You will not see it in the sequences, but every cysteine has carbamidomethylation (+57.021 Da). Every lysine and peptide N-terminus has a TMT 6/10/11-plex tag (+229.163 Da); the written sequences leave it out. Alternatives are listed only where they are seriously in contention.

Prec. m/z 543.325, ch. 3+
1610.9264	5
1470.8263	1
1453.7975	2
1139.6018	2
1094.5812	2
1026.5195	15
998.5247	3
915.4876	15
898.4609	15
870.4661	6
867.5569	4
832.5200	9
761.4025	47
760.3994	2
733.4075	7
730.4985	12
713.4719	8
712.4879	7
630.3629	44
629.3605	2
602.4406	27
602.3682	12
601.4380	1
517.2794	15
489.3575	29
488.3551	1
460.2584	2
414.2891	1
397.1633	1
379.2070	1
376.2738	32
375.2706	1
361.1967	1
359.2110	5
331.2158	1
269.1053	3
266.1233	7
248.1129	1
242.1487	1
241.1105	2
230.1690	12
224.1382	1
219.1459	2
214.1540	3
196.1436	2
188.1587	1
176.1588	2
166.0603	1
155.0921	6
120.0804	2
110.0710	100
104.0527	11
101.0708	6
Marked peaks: y1+ +K = 376.2738, y2+ +I = 489.3575, y3+ +L = 602.4406, y4+ +Q = 730.4985, y5+ +H = 867.5569, b1+ +E = 359.2110, b2+ +T = 460.2584, b3+ +G = 517.2794, b4+ +L = 630.3629, b5+ +M = 761.4025, b6+ +H = 898.4609, b7+ +Q = 1026.5195, b8+ +L = 1139.6018, y4-H2O+ = 712.4879, y4-NH3+ = 713.4719, a1+ = 331.2158, a4+ = 602.3682, a5+ = 733.4075, a6+ = 870.4661, a7+ = 998.5247, internal QL-CO = 214.1540, internal MH-CO = 241.1105, internal QL = 242.1487, internal HQ = 266.1233, internal MH = 269.1053, internal HQL = 379.2070, internal MHQ = 397.1633, imm. Q = 101.0708, imm. M = 104.0527, imm. H = 110.0710, intact tag = 230.1690
Assignment: ETGLMHQLIK - almost certain
Modified residues: only the fixed ones | Theoretical neutral mass: 1626.9533 Da | Matched intensity: 88% | Backbone bonds with an ion: 9 of 9 | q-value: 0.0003 | From protein: Uncharacterized protein (NEMVEDRAFT_v1g238452, A7RI49) | Protein positions: 507-516 | Observed mass: 1626.953 Da | Order not shown by the fragments: none

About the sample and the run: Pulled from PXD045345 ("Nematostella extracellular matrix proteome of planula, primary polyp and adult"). The analysed material came from Nematostella vectensis. Experimental condition: material: decellularized mesoglea (extracellular matrix). Proteins were subjected to digestion with trypsin. For these measurements the instrument was Q Exactive.